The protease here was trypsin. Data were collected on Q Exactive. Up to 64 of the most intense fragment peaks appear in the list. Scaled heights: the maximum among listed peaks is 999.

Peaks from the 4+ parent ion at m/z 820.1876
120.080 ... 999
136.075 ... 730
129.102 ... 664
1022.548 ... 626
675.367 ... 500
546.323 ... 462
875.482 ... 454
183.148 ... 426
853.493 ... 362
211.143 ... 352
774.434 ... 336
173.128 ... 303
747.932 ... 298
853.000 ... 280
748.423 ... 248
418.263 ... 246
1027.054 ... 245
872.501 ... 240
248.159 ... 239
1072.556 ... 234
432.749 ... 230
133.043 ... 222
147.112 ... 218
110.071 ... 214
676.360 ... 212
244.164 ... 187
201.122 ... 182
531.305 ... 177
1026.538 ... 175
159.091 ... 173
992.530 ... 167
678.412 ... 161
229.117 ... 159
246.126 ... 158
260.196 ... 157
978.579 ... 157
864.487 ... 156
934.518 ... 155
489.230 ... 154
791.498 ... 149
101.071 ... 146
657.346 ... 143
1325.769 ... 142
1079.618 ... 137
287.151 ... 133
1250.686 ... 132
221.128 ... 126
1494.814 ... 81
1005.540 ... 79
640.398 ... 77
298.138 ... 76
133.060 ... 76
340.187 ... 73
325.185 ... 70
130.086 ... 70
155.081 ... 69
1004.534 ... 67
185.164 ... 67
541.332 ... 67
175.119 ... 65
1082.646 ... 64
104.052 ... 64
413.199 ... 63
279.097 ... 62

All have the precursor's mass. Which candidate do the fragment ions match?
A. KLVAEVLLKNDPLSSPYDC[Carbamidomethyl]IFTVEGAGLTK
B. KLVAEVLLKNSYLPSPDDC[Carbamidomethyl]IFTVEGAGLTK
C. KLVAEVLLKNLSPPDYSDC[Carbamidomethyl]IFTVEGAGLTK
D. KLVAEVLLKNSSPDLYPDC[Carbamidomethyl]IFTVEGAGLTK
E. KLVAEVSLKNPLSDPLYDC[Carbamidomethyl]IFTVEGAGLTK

Candidate E.

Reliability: almost certain
Fragment annotation:
120.08 → Imm-F
129.10 → y1-H2O
130.09 → y1-NH3
133.04 → Imm-C(cam)
136.08 → Imm-Y
147.11 → y1
183.15 → internal PL-CO
201.12 → y4-NH3 2+
211.14 → internal PL
229.12 → internal EV
248.16 → y2
279.10 → internal YD
325.19 → internal NPL
413.20 → internal PLSD
418.26 → y4
489.23 → internal DPLY
531.31 → b15 3+
541.33 → b5
546.32 → y6
640.40 → b6
657.35 → y7-H2O
675.37 → y7
747.93 → b14 2+
774.43 → y8
853.00 → b16 2+
875.48 → y9
934.52 → b17 2+
1004.53 → y10-H2O
1005.54 → y10-H2O M+1
1022.55 → y10
1082.65 → b10